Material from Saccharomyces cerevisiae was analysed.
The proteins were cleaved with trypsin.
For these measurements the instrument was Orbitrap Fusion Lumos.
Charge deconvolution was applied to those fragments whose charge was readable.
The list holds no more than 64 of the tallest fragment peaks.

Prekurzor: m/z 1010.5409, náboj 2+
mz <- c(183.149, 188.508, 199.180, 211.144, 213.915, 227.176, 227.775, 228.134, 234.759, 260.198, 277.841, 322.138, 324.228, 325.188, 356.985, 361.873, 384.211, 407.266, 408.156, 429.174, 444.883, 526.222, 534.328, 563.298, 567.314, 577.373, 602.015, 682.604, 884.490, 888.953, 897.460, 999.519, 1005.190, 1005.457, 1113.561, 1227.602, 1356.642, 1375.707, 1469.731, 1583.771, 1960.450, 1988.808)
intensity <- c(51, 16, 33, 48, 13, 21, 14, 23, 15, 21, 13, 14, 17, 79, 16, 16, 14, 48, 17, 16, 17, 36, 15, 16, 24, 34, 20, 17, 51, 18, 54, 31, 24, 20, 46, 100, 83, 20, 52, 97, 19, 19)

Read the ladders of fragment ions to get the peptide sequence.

The precursor ion (m/z 1010.5409, charge 2+) has a neutral mass of 2019.067 Da.

Start at 19.018 (water plus a proton) and follow the y series from the C-terminus:
y2 260.198: +241.180 = tentatively K + L/I, order unknown
y3 407.266: +147.068 = F
y5 577.373: +170.107 = tentatively A + V, or G + L/I, order unknown
y(n) 884.490: +307.117 = a gap, not read here
y(n) 999.519: +115.029 = D
y(n) 1113.561: +114.042 = N
y(n) 1227.602: +114.041 = N
y(n) 1356.642: +129.040 = E
y(n) 1469.731: +113.089 = L/I
y(n) 1583.771: +114.040 = N
Step from the last y ion to MH+: 436.30 = a gap, not read here

b ladder (N-terminus first), start = proton (1.007):
b2 227.176: +226.169 = maybe L/I + L/I
b3 324.228: +97.052 = P

Across the two ladders, b 324.228 to the complement of y 1583.771: 113.08 = L/I

So far the sequence reads {226.169}PLNLENND{307.117}{170.107}F{241.180}, with masses in place of the unread parts. Each L may be isoleucine.

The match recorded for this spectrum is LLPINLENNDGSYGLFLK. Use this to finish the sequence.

LL weighs 226.168, for the gap of 226.169.
GSY weighs 307.117, for the gap of 307.117.
GL weighs 170.106, for the gap of 170.107.
LK weighs 241.179, for the gap of 241.180.
The whole peptide comes to 2019.068 Da, against 2019.067 measured.

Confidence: 0.99
Peak identities: 260.198 y2 +LK, 407.266 y3 +F, 577.373 y5 +GL, 884.490 y8 +GSY, 999.519 y9 +D, 1113.561 y10 +N, 1227.602 y11 +N, 1356.642 y12 +E, 1469.731 y13 +L, 1583.771 y14 +N, 897.460 y16(2+) +PI, 227.176 b2 +LL, 324.228 b3 +P, 888.953 y16-NH3(2+), 534.328 b5-NH3, 199.180 a2, 183.149 internal-LP-CO, 211.144 internal-LP, 228.134 internal-IN, 325.188 internal-PIN, 567.314 internal-PINLE